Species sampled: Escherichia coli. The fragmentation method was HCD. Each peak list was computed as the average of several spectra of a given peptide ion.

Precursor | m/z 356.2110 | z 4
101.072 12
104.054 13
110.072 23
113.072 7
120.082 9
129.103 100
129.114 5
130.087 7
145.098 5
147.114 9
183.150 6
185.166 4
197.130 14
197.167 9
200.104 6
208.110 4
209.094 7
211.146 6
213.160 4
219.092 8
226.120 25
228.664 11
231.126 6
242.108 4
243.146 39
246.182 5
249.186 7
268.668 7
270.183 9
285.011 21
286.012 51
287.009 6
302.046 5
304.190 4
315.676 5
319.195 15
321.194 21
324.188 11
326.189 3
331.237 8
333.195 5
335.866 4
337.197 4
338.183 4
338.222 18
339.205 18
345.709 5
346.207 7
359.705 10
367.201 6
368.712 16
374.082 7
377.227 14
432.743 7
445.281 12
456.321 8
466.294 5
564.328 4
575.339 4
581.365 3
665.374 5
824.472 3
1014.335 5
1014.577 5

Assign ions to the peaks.
331.237 (y(3)+ +KLA) | 445.281 (y(4)+ +N) | 337.197 (b(3)+ +HKA) | 113.072 (b(3)+++) | 226.120 (b(4)++ +N) | 564.328 (b(5)+ +L) | 665.374 (b(6)+ +T) | 333.195 (b(6)++) | 368.712 (b(7)++ +A) | 432.743 (b(8)++ +Q) | 319.195 (b(3)-H2O+) | 324.188 (b(6)-H2O++) | 359.705 (b(7)-H2O++) | 101.072 (immonium Q) | 110.072 (immonium H)

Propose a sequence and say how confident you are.
HKANLTAQINKLA
Conf.: 99%